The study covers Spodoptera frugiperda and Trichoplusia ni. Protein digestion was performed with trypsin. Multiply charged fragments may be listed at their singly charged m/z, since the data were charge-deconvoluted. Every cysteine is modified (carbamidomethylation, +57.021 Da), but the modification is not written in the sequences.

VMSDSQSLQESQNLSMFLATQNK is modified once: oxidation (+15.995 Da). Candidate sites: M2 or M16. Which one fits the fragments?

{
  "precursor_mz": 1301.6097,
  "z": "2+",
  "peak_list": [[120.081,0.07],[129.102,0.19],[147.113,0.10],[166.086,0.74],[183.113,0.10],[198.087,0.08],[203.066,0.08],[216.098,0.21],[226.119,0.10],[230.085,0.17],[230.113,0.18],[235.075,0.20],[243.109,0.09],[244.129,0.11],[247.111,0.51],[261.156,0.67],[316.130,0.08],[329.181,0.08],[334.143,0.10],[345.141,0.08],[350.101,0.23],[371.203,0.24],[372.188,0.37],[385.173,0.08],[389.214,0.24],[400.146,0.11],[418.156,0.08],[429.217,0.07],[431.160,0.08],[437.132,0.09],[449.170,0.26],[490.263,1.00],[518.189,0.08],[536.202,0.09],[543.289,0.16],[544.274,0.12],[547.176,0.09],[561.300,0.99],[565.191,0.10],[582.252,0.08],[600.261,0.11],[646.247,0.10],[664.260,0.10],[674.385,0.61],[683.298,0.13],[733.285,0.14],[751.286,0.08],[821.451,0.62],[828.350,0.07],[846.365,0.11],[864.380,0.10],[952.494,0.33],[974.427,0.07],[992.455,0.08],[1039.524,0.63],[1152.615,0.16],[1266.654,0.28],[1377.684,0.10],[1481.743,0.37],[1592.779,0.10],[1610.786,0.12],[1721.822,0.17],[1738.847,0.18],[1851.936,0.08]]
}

A modification at M2 accounts for b2 at 247.111, y9 at 1039.524 and y13 at 1481.743, whereas one at M16 does not. It is on M2, making the peptide VM(ox)SDSQSLQESQNLSMFLATQNK.

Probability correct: 0.99
Explained peaks:
mz,ion
120.081,immonium F
129.102,y1-18
147.113,y1
183.113,b2-64
198.087,int(SQ-18)
203.066,int(SD)
216.098,int(SQ)
230.113,int(TQ)
235.075,int(M(ox)S)
243.109,int(QN)
244.129,y2-17
247.111,b2
261.156,y2
316.130,b3-18
329.181,int(QSL)
334.143,b3
345.141,int(QES)
350.101,int(M(ox)SD)
371.203,y3-18
372.188,y3-17
385.173,b4-64
389.214,y3
418.156,int(SDSQ)
431.160,b4-18
437.132,int(M(ox)SDS)
449.170,b4
490.263,y4
518.189,b5-18
536.202,b5
543.289,y5-18
544.274,y5-17
561.300,y5
600.261,b6-64
646.247,b6-18
664.260,b6
674.385,y6
733.285,b7-18
751.286,b7
821.451,y7
846.365,b8-18
864.380,b8
952.494,y8
974.427,b9-18
1039.524,y9
1152.615,y10
1266.654,y11
1377.684,y12-17
1481.743,y13
1592.779,y14-18
1610.786,y14
1721.822,y15-17
1738.847,y15
1851.936,y16